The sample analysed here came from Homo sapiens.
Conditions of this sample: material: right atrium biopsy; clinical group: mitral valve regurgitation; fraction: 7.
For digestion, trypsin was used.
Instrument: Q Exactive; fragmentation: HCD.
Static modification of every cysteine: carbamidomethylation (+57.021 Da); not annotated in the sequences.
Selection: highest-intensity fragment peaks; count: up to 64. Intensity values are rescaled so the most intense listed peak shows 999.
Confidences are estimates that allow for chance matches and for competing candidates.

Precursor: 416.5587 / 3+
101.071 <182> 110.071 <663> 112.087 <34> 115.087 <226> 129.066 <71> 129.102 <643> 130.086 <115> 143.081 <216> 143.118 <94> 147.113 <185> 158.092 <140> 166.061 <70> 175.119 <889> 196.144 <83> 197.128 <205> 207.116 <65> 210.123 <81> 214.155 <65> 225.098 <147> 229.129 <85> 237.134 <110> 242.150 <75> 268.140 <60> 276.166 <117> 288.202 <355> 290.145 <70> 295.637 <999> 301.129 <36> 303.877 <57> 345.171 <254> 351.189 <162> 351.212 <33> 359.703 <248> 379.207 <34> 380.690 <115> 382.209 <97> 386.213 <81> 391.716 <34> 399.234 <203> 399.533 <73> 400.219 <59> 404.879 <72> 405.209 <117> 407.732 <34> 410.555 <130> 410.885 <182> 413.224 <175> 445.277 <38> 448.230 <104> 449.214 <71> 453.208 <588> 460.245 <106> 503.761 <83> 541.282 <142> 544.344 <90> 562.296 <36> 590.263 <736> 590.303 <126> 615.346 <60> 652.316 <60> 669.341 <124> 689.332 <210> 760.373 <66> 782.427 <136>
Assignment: QLSHLQQHTR
Probability: 0.99
Formula: C52H86N20O16
Monoisotopic mass: 1246.6531 Da
Matched intensity: 33%
Bonds covered: 8 of 9
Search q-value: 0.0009
Observed mass: 1246.654 Da
Stretches of unproven order: Q1-L2
Fragment matches: y(1) +R = 175.12, y(2) +T = 276.17, y(3) +H = 413.22, y(3)(2+) = 207.12, y(4) +Q = 541.28, y(5) +Q = 669.34, y(6) +L = 782.43, y(6)(2+) = 391.72, y(7)(2+) +H = 460.25, y(8)(2+) +S = 503.76, b(2) +QL = 242.15, y(1)-NH3 = 158.09, y(5)-NH3 = 652.32, b(4)-H2O = 448.23, b(4)-NH3 = 449.21, b(5)-NH3 = 562.30, a(1) = 101.07, a(2) = 214.16, parent-H2O(3+) = 410.56, parent-NH3(3+) = 410.89, internal-HLQ = 379.21, immonium H = 110.07, immonium R-NH3 = 112.09